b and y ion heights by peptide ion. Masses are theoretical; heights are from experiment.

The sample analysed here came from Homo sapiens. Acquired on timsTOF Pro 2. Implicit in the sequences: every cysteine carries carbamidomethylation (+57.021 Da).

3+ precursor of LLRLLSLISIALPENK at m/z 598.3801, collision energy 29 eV
```
261.156 | 39 <y2>,
348.742 | 41 <b6++>,
383.277 | 38 <b3>,
390.198 | 47 <y3>,
405.284 | 84 <b7++>,
436.248 | 58 <y8++>,
461.826 | 60 <b8++>,
487.251 | 96 <y4>,
492.790 | 79 <y9++>,
496.361 | 6 <b4>,
505.342 | 68 <b9++>,
597.403 | 41 <b11++>,
600.335 | 68 <y5>,
609.445 | 41 <b5>,
671.372 | 84 <y6>,
696.477 | 73 <b6>,
784.456 | 51 <y7>,
809.561 | 100 <b7>,
871.488 | 82 <y8>,
922.645 | 53 <b8>,
984.572 | 43 <y9>,
1009.677 | 74 <b9>,
1122.761 | 18 <b10>,
1193.798 | 67 <b11>
```

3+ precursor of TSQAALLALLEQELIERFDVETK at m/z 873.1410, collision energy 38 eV
```
248.160 | 43 <y2>,
317.146 | 81 <b3>,
388.183 | 49 <b4>,
459.220 | 82 <b5>,
476.271 | 35 <y4>,
512.259 | 66 <y8++>,
568.801 | 33 <y9++>,
572.304 | 54 <b6>,
685.388 | 73 <b7>,
753.894 | 40 <y12++>,
756.425 | 58 <b8>,
818.415 | 68 <y13++>,
869.509 | 53 <b9>,
874.957 | 68 <y14++>,
894.468 | 44 <y7>,
931.499 | 80 <y15++>,
967.017 | 100 <y16++>,
982.593 | 29 <b10>,
1023.511 | 79 <y8>,
1023.560 | 88 <y17++>,
1080.102 | 100 <y18++>,
1115.620 | 58 <y19++>,
1121.110 | 6 <b20++>,
1136.595 | 22 <y9>,
1151.139 | 55 <y20++>,
1215.168 | 60 <y21++>,
1239.694 | 11 <b12>,
1249.679 | 26 <y10>
```

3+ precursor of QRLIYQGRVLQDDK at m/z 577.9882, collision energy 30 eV
```
262.140 | 29 <y2>,
505.225 | 21 <y4>,
508.293 | 22 <b8++>,
511.335 | 22 <b4>,
557.828 | 28 <b9++>,
611.315 | 21 <y10++>,
614.370 | 46 <b10++>,
618.309 | 22 <y5>,
667.857 | 35 <y11++>,
674.398 | 17 <b5>,
678.399 | 28 <b11++>,
724.399 | 26 <y12++>,
735.912 | 100 <b12++>,
793.426 | 33 <b13++>,
802.449 | 23 <y13++>
```

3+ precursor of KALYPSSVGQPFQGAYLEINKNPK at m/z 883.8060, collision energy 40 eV
```
313.223 | 19 <b3>,
358.208 | 51 <y3>,
476.287 | 100 <b4>,
486.303 | 66 <y4>,
564.806 | 47 <b11++>,
573.340 | 64 <b5>,
595.332 | 96 <y10++>,
600.346 | 35 <y5>,
623.843 | 66 <y11++>,
638.340 | 62 <b12++>,
687.872 | 90 <y12++>,
702.370 | 65 <b13++>,
747.404 | 44 <b7>,
809.933 | 40 <y14++>,
842.473 | 30 <y7>,
846.472 | 60 <b8>,
903.493 | 35 <b9>,
955.557 | 72 <y8>,
1031.552 | 49 <b10>,
1087.566 | 58 <y20++>,
1118.620 | 6 <y9>,
1169.097 | 60 <y21++>,
1189.658 | 32 <y10>,
1275.673 | 51 <b12>
```

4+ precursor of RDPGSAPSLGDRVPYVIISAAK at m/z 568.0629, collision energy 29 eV
```
272.135 | 53 <b2>,
292.643 | 44 <b6++>,
376.219 | 26 <y4>,
384.685 | 49 <b8++>,
426.210 | 35 <b4>,
489.303 | 67 <y5>,
513.242 | 66 <b5>,
584.279 | 100 <b6>,
602.387 | 65 <y6>,
608.874 | 47 <y11++>,
654.836 | 47 <b13++>,
694.898 | 55 <y13++>,
701.456 | 19 <y7>,
703.363 | 18 <b14++>,
751.440 | 35 <y14++>,
768.363 | 28 <b8>,
784.894 | 29 <b15++>,
794.956 | 10 <y15++>,
834.429 | 17 <b16++>,
843.483 | 23 <y16++>,
864.519 | 26 <y8>,
890.971 | 33 <b17++>,
961.572 | 24 <y9>,
1060.640 | 13 <y10>
```